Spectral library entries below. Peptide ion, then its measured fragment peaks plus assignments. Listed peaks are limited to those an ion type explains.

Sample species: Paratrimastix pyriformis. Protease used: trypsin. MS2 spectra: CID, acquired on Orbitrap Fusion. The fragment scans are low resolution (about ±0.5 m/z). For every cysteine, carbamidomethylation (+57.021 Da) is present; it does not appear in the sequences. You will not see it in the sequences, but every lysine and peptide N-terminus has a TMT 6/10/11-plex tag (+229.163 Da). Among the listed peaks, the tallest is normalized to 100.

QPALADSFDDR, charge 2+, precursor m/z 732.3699
<pre>
[273.22, 4] (y_2-NH3+)
[290.18, 39] (y_2+)
[330.28, 18] (a_1+)
[358.31, 49] (b_1+)
[526.39, 6] (b_3+)
[639.34, 100] (y_5+)
[710.50, 11] (b_5+)
[711.55, 4] (b_5+ 13C)
[723.60, 26] (parent-H2O++)
[808.36, 3] (y_7-NH3+)
[825.57, 89] (b_6+ or y_7+)
[912.54, 4] (b_7+)
[938.53, 5] (y_8+)
[1009.68, 3] (y_9+)
[1059.66, 2] (b_8+)
[1106.64, 98] (y_10+)
[1107.56, 5] (y_10+ 13C)
[1174.78, 69] (b_9+)
[1289.89, 27] (b_10+)
</pre>
Confidence in the match: 0.99

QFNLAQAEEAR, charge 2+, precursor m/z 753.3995
<pre>
[246.30, 32] (y_2+)
[330.30, 19] (a_1+)
[358.24, 38] (b_1+ or y_3-NH3+)
[375.23, 20] (y_3+)
[505.31, 20] (b_2+)
[575.22, 18] (y_5+ or y_10++)
[619.40, 33] (b_3+)
[703.40, 13] (y_6+)
[744.80, 100] (parent-H2O++)
[774.47, 33] (y_7+)
[803.56, 49] (b_5+)
[887.50, 21] (y_8+)
[931.57, 56] (b_6+)
[1001.64, 41] (y_9+)
[1002.64, 34] (b_7+)
[1131.68, 43] (b_8+)
[1148.66, 81] (y_10+)
[1149.56, 9] (y_10+ 13C)
[1243.80, 8] (b_9-NH3+)
[1260.76, 72] (b_9+)
[1331.76, 25] (b_10+)
</pre>
Confidence in the match: 0.99

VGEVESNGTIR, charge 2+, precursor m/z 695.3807
<pre>
[271.23, 5] (y_2-NH3+)
[288.23, 3] (y_2+)
[301.38, 19] (a_1+)
[329.33, 24] (b_1+)
[386.36, 10] (b_2+)
[446.30, 6] (y_4+)
[487.35, 12] (a_3+)
[515.29, 59] (b_3+)
[560.35, 5] (y_5+)
[586.34, 5] (a_4+)
[614.38, 30] (b_4+)
[629.37, 4] (y_6-H2O+)
[647.36, 63] (y_6+)
[686.60, 97] (parent-H2O++)
[743.50, 67] (b_5+)
[776.42, 20] (y_7+)
[812.45, 3] (b_6-H2O+)
[830.64, 14] (b_6+)
[875.58, 53] (y_8+)
[944.67, 16] (b_7+)
[986.60, 3] (y_9-H2O+)
[1001.63, 12] (b_8+)
[1004.60, 10] (y_9+)
[1043.55, 3] (y_10-H2O+)
[1061.75, 100] (y_10+)
[1074.64, 4] (a_9+)
[1084.63, 14] (b_9-H2O+)
[1102.67, 24] (b_9+)
[1103.70, 4] (b_9+ 13C)
[1187.80, 3] (a_10+)
[1197.70, 9] (b_10-H2O+)
[1215.77, 22] (b_10+)
[1216.67, 5] (b_10+ 13C)
</pre>
Confidence in the match: 0.99

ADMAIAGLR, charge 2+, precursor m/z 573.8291
<pre>
[175.14, 8] (y_1+)
[271.27, 3] (y_2-NH3+)
[273.30, 3] (a_1+)
[301.29, 9] (b_1+)
[328.14, 8] (y_3-NH3+)
[345.17, 3] (y_3+)
[416.28, 69] (y_4+ or b_2+)
[529.20, 4] (b_3-H2O+)
[547.28, 9] (b_3+)
[564.98, 53] (parent-H2O++)
[600.23, 7] (b_4-H2O+)
[618.25, 23] (b_4+)
[731.42, 100] (y_7+)
[802.37, 22] (b_6+)
[846.49, 16] (y_8+)
[859.53, 27] (b_7+)
[972.59, 19] (b_8+)
[973.75, 3] (b_8+ 13C)
</pre>
Confidence in the match: 0.99

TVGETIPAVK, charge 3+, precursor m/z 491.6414
<pre>
[322.29, 100] (y_4++)
[350.43, 2] (b_5-H2O++)
[376.35, 11] (y_1+)
[406.67, 18] (b_6-H2O++)
[415.78, 33] (b_6++)
[459.35, 7] (a_3+)
[464.51, 2] (b_7++)
[475.31, 7] (y_2+)
[476.32, 2] (y_2+ 13C)
[499.89, 2] (b_8++)
[546.30, 2] (y_3+)
[549.44, 10] (b_9++)
[643.42, 38] (y_4+)
[644.53, 8] (y_4+ 13C)
[699.33, 4] (b_5-H2O+)
[717.44, 8] (b_5+)
[718.56, 1] (b_5+ 13C)
[830.50, 42] (b_6+)
[831.61, 6] (b_6+ 13C)
</pre>
Confidence in the match: 0.99